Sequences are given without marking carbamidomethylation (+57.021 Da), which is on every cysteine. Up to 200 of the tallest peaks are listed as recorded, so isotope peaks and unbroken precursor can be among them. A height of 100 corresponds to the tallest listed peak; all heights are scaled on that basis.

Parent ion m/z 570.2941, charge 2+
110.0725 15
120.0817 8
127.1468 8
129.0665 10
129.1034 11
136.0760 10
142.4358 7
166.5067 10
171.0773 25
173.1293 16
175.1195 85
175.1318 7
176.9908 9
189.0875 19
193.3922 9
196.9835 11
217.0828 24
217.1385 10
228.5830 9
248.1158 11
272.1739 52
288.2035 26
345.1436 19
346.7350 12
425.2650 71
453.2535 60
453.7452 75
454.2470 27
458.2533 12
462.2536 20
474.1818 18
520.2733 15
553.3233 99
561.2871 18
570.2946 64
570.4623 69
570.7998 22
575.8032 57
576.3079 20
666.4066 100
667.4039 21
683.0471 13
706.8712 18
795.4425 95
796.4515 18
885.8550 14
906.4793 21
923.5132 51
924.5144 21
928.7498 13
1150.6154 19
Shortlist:
1) TDQELQHIR: very strong
Modified residues: none; Molecular formula: C47H78N16O17; Mass error: +0.5 ppm; Intensity explained: 67%; Observed mass: 1138.574 Da
Ions assigned:
ion	m/z
y5	666.4066
y4	553.3233
y6	795.4425
y1	175.1195
y7-17(2+)	453.7452
y3	425.2650
p(2+)	570.2946
y7-18(2+)	453.2535
y7	923.5132
y7-17(2+) iso1	454.2470
y2	288.2035
b2	217.0828
p(2+) iso1	570.7998
y7 iso1	924.5144
y7-17	906.4793
y5 iso1	667.4039
y7(2+)	462.2536
b3	345.1436
a2	189.0875
p-18(2+)	561.2871
y6 iso1	796.4515
b4	474.1818
H immonium	110.0725

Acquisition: Sample origin: Homo sapiens. The fragments were produced by HCD.